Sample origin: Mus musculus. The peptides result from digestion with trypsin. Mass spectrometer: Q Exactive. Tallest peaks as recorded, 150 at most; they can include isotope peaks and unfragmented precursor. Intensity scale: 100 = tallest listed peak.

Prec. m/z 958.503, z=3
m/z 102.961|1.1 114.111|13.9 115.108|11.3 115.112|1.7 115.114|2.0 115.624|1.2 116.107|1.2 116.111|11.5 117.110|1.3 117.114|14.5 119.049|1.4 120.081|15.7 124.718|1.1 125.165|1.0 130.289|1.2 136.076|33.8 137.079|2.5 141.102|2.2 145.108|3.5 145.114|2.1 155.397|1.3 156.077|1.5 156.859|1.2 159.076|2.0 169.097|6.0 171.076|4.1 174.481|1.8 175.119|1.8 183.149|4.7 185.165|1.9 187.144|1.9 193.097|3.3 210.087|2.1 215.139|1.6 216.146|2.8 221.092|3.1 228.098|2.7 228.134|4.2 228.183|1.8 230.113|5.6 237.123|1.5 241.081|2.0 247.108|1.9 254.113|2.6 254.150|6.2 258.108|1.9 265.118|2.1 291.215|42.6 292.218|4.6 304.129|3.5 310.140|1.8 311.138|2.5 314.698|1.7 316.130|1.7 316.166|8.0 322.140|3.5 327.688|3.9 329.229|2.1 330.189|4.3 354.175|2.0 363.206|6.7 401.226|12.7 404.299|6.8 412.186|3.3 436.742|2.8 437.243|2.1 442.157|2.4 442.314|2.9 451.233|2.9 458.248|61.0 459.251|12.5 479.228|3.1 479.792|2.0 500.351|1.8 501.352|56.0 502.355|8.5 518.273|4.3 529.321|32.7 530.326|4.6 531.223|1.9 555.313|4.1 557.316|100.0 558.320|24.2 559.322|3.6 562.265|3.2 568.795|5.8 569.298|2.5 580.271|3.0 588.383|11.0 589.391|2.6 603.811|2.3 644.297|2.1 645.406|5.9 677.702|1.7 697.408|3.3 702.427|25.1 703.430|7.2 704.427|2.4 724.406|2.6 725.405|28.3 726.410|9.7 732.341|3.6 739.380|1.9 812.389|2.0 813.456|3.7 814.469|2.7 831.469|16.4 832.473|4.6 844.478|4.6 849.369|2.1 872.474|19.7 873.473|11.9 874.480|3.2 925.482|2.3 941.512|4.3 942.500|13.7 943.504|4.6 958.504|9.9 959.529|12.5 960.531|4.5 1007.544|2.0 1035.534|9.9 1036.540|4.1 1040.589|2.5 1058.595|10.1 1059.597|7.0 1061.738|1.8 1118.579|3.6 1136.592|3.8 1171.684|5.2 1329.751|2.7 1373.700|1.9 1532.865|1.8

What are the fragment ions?
291.215 is y1+; 404.299 is y2+; 501.352 is y3+; 588.383 is y4+; 645.406 is y5+; 702.427 is y6+; 831.469 is y7+; 1058.595 is y9+; 1171.684 is y10+; 1329.751 is y12+; 216.146 is b1+; 330.189 is b3+; 401.226 is b4+; 458.248 is b5+; 557.316 is b6+; 725.405 is b8+; 872.474 is b9+; 1035.534 is b10+; 1136.592 is b11+; 813.456 is y7-H2O+; 941.512 is y8-H2O+; 942.500 is y8-NH3+; 1040.589 is y9-H2O+; 1118.579 is b11-H2O+; 529.321 is a6+; 697.408 is a8+; 844.478 is a9+; 1007.544 is a10+; 958.504 is p+++; 141.102 is PA-CO internal; 159.076 is TG internal; 169.097 is PA internal; 187.144 is TL-CO internal; 193.097 is GY-CO internal; 215.139 is TL internal; 221.092 is GY internal; 228.134 is VQ internal; 230.113 is QE-CO internal; 237.123 is YT-CO internal; 247.108 is YT-H2O internal; 254.150 is GVP internal; 258.108 is QE internal; 265.118 is YT internal; 304.129 is TGY-H2O internal; 311.138 is FY internal; 316.166 is PAF internal; 322.140 is TGY internal; 412.186 is FYT internal; 479.228 is PAFY internal; 120.081 is imm F; 136.076 is imm Y; 145.108 is intact tag; 114.111 is reporter ion; 115.108 is reporter ion; 115.112 is reporter ion; 115.114 is reporter ion; 116.107 is reporter ion; 116.111 is reporter ion; 117.110 is reporter ion; 117.114 is reporter ion; 137.079 is imm Y 13C; 292.218 is y1+ 13C; 459.251 is b5+ 13C; 502.355 is y3+ 13C; 530.326 is a6+ 13C; 558.320 is b6+ 13C; 559.322 is b6+ 13C2; 589.391 is y4+ 13C; 703.430 is y6+ 13C; 704.427 is y6+ 13C2; 726.410 is b8+ 13C; 832.473 is y7+ 13C; 873.473 is b9+ 13C; 874.480 is b9+ 13C2; 943.504 is y8-NH3+ 13C; 1036.540 is b10+ 13C; 1059.597 is y9+ 13C

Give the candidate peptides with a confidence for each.
- (+144.10)-AGGAGVPAFYTSTGYGTLVQEGGSPIK(+144.10)	99%

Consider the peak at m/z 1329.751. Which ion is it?
m/z 1329.751 is identified as y12+, representing the last 12 residues (GTLVQEGGSPIK), charge 1+.